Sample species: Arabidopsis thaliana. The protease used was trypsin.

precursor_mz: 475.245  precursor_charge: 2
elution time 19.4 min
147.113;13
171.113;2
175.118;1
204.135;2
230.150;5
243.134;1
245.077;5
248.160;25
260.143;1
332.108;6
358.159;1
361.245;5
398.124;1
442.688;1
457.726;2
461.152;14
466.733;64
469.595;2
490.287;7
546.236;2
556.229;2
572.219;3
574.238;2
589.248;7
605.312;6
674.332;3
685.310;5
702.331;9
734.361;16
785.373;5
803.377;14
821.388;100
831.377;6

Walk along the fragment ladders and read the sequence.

Converting the precursor at m/z 475.245 (2+) to neutral mass gives 948.475 Da.

With water plus a proton (19.018) as the starting point, the y ladder from the C-terminus reads:
y1 147.113: +128.095 = K
y2 248.160: +101.047 = T
y3 361.245: +113.085 = L/I
y4 490.287: +129.042 = E
y5 605.312: +115.025 = D
y6 734.361: +129.049 = E
y7 821.388: +87.027 = S
Last y ion to MH+: 128.09 = K

Series: b; read from: N-terminus; start: a proton (1.007):
b ion 589.248: +588.241 = a gap (residues unknown)
b ion 702.331: +113.083 = L/I
b ion 803.377: +101.046 = T
Whole peptide (MH+, less water) minus the last b ion: 128.10 = K

This spectrum was matched to KSEDEITK, which has a computed mass of 948.476 Da. The masses do not tell L from I, so that choice is not read from the ladders.

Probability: 0.99
Labelled peaks: 147.11 -> y1, 230.15 -> y2-H2O, 243.13 -> internal EI, 245.08 -> internal ED, 248.16 -> y2, 332.11 -> internal SED, 358.16 -> internal DEI, 361.25 -> y3, 461.15 -> internal SEDE, 466.73 -> precursor-NH3++, 490.29 -> y4, 572.22 -> b5-NH3, 589.25 -> b5, 605.31 -> y5, 674.33 -> a6, 685.31 -> b6-NH3, 702.33 -> b6, 734.36 -> y6, 785.37 -> b7-H2O, 803.38 -> b7, 821.39 -> y7